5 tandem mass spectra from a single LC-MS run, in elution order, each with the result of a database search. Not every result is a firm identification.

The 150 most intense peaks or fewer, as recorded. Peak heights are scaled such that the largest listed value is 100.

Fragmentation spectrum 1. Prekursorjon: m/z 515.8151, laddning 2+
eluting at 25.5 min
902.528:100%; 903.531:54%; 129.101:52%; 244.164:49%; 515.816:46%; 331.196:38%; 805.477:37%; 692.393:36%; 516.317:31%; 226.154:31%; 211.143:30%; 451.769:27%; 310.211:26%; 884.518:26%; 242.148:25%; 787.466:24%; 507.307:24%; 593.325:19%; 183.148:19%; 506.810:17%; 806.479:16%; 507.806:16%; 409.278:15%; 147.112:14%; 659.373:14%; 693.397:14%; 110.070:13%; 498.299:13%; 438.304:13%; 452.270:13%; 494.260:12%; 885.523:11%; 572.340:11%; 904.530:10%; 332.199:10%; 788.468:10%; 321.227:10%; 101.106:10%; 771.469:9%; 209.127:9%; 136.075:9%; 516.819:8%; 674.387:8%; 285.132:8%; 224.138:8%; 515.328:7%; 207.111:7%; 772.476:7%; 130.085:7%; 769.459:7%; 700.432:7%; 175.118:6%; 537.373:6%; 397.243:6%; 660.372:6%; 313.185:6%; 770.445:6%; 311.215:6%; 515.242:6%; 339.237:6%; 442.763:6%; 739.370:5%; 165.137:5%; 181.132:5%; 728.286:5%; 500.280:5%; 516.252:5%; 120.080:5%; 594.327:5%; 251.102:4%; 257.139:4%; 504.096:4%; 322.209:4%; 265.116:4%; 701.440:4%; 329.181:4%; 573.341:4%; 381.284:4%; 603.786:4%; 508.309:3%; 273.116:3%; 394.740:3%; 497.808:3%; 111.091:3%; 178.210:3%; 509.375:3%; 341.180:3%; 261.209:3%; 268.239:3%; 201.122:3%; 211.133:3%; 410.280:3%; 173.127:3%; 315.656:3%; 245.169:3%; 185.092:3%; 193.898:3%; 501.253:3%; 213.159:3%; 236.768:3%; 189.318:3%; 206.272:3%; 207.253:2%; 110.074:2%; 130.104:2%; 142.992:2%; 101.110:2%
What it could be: no confident match

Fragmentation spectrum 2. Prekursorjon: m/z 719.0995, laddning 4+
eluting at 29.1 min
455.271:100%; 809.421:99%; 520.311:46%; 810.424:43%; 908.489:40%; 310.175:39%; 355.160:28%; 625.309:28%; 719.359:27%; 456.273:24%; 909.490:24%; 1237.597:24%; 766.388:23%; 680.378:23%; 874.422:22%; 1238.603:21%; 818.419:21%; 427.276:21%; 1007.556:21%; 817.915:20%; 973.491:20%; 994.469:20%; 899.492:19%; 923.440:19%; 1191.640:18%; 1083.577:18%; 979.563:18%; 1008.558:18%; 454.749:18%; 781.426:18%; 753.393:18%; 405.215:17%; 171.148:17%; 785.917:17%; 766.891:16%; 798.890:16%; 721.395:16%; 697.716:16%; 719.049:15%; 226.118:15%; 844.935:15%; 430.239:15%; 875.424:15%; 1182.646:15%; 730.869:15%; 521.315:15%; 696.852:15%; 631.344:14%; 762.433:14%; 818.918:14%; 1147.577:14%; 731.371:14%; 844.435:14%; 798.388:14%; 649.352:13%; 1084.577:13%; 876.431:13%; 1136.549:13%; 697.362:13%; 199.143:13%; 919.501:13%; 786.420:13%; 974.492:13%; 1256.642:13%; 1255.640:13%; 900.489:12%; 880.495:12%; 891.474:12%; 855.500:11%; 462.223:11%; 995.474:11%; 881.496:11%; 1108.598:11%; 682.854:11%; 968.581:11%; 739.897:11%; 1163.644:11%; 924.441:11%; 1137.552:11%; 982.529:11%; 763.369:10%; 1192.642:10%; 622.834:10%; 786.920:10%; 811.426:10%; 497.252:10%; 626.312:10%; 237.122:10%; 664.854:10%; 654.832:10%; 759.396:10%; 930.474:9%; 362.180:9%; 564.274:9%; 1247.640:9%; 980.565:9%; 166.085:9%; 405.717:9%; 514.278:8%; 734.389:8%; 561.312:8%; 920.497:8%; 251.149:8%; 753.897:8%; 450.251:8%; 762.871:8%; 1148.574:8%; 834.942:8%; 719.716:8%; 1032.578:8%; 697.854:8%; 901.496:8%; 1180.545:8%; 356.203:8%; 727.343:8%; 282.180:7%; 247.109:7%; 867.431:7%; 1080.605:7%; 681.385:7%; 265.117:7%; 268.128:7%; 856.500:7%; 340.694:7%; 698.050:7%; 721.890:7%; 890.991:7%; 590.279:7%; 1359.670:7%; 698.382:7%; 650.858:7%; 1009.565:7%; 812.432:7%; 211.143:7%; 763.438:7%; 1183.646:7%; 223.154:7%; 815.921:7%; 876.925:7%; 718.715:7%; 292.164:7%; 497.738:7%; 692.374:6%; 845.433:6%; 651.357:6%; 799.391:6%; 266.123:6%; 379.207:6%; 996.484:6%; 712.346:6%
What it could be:
1. VM[+15.9949]IHQPSGGAQGVATDM[+31.9898]EINLREMLK | 0.20
2. VM[+15.9949]IHQPSGGAQGVATDMEINLREM[+31.9898]LK | 0.15
3. other | 0.65
These differ only in where the modification sits.
Interpreted peaks (first sequence): 247.109 -> b2+ | 462.223 -> b9++ | 497.252 -> b4+ | 497.738 -> b10++ | 561.312 -> b5-CH4SO+ | 590.279 -> b12++ | 625.309 -> b5+ | 626.312 -> b5+ isotope | 654.832 -> y10++ | 712.346 -> y11++ | 762.871 -> y12++ | 763.369 -> y12++ isotope | 798.388 -> y13++ | 798.890 -> y13++ isotope | 799.391 -> y13++ 2nd isotope | 867.431 -> y15-H2O++ | 923.440 -> b9+ | 924.441 -> b9+ isotope | 930.474 -> b10-CH4SO+ | 994.469 -> b10+ | 995.474 -> b10+ isotope | 996.484 -> b10+ 2nd isotope

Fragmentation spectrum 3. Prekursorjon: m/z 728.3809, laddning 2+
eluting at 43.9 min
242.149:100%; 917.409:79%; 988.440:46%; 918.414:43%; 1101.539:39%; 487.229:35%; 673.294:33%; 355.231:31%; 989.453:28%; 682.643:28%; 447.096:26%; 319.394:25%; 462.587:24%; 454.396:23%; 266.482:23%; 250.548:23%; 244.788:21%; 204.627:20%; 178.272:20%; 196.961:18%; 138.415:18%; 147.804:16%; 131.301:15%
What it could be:
1. LQLLAPFDAWD[-18.0106]GK | 0.75
2. LQLLAPFD[-18.0106]AWDGK | 0.10
3. other | 0.15
These differ only in where the modification sits.
Interpreted peaks (first sequence): 242.149 -> b2+ | 355.231 -> b3+ | 487.229 -> y4+ | 673.294 -> y6+ | 917.409 -> y8+ | 918.414 -> y8+ isotope | 988.440 -> y9+ | 1101.539 -> y10+

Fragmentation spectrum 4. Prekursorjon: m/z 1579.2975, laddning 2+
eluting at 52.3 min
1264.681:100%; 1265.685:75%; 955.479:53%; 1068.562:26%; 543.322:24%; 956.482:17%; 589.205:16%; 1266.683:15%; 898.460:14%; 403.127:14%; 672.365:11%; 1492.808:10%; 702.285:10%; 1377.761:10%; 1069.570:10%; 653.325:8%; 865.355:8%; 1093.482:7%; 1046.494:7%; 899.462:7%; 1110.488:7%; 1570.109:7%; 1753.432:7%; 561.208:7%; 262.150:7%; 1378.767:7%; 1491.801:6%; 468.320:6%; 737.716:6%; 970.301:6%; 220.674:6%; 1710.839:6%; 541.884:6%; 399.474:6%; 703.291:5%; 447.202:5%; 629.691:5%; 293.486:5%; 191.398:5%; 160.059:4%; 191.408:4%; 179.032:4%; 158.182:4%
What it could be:
1. EGSM[+15.9949]WLYQVLSQNLNIPVLGPEEPAISR isolated at M+1 | 0.90
Interpreted peaks: 262.150 -> y2+ | 403.127 -> b4-H2O+ | 447.202 -> internal-M[+15.9949]WL | 543.322 -> y5+ | 589.205 -> b5-H2O+ | 672.365 -> y6+ | 702.285 -> b6-H2O+ | 703.291 -> b6-H2O+ isotope | 865.355 -> b7-H2O+ | 898.460 -> y8+ | 899.462 -> y8+ isotope | 955.479 -> y9+ | 956.482 -> y9+ isotope | 1046.494 -> b9-CH4SO+ | 1068.562 -> y10+ | 1069.570 -> y10+ isotope | 1110.488 -> b9+ | 1264.681 -> y12+ | 1265.685 -> y12+ isotope | 1266.683 -> y12+ 2nd isotope | 1377.761 -> y13+ | 1378.767 -> y13+ isotope | 1491.801 -> y14+ | 1492.808 -> y14+ isotope

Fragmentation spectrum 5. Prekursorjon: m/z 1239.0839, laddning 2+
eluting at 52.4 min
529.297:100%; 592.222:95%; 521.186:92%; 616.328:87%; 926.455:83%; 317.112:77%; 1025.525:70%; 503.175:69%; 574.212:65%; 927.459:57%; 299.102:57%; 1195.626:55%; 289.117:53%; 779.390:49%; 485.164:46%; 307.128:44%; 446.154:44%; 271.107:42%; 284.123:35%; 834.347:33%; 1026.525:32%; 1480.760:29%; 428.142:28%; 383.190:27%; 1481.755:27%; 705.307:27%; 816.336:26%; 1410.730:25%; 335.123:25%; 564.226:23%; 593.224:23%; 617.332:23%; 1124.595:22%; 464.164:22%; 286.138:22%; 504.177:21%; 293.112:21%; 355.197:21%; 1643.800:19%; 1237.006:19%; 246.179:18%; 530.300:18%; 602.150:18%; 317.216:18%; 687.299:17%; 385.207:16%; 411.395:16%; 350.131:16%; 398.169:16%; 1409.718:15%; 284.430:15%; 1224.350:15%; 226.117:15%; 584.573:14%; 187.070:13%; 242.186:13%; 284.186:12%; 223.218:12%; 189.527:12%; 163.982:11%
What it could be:
1. [+42.0106]-EYEGALEYADVAVVFYSPDAVK | 0.85
2. other | 0.15
Interpreted peaks: 187.070 -> internal-EG | 246.179 -> y2+ | 284.123 -> internal-PDA | 286.138 -> internal-ADV | 293.112 -> internal-YE | 307.128 -> a2+ | 317.112 -> b2-H2O+ | 317.216 -> y3+ | 335.123 -> b2+ | 350.131 -> internal-YEG | 383.190 -> internal-PDAV | 385.207 -> internal-DVAV | 398.169 -> internal-FYS | 446.154 -> b3-H2O+ | 464.164 -> b3+ | 503.175 -> b4-H2O+ | 504.177 -> b4-H2O+ isotope | 521.186 -> b4+ | 529.297 -> y5+ | 530.300 -> y5+ isotope | 564.226 -> a5+ | 574.212 -> b5-H2O+ | 592.222 -> b5+ | 593.224 -> b5+ isotope | 616.328 -> y6+ | 617.332 -> y6+ isotope | 687.299 -> b6-H2O+ | 705.307 -> b6+ | 779.390 -> y7+ | 816.336 -> b7-H2O+ | 834.347 -> b7+ | 926.455 -> y8+ | 927.459 -> y8+ isotope | 1025.525 -> y9+ | 1026.525 -> y9+ isotope | 1124.595 -> y10+ | 1195.626 -> y11+ | 1409.718 -> y13+ | 1410.730 -> y13+ isotope | 1480.760 -> y14+ | 1481.755 -> y14+ isotope

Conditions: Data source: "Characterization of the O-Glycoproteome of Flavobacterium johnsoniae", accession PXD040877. Source species: Flavobacterium johnsoniae UW101. Sample conditions: strain: UW101; material: soluble fraction; extract: SDS-PAGE gel bands, trypsin digest. Digest: trypsin. What were the spectra measured on? Orbitrap Fusion Lumos.